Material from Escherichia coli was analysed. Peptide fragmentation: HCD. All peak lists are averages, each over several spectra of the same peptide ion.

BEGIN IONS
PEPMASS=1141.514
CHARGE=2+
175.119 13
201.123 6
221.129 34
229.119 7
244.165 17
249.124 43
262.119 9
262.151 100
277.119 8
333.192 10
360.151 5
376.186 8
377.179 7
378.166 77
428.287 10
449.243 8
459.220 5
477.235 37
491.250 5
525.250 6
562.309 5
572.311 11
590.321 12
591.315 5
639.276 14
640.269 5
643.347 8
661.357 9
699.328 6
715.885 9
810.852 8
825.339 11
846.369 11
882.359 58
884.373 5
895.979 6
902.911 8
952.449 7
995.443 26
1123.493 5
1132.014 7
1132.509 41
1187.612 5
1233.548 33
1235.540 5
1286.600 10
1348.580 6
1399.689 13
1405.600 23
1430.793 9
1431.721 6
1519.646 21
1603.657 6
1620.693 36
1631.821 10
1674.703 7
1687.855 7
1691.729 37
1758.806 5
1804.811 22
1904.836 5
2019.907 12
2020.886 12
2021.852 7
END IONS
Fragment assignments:
- 175.119: y1
- 201.123: EV-CO internal
- 229.119: EV internal
- 262.151: y2
- 360.151: y3-NH3
- 377.179: y3
- 639.276: y5
- 640.269: y5 M+1
- 810.852: y15²⁺
- 825.339: y7
- 846.369: y16²⁺
- 882.359: y8
- 902.911: y17²⁺
- 952.449: y18²⁺
- 995.443: y9
- 1132.509: y10
- 1233.548: y11
- 1348.580: y12
- 1405.600: y13
- 1519.646: y14
- 1603.657: y15-NH3
- 1620.693: y15
- 1674.703: y16-NH3
- 1691.729: y16
- 1804.811: y17
- 2020.886: b19
Candidate: TF[Deamidated]EVLATNGDTHLGGEDFDSR (confidence 99%)
Chemical formula: C97H144N26O38; Taxon: Escherichia coli; Residues whose order the peaks leave open: T1-E3, G15-E16, D17-F18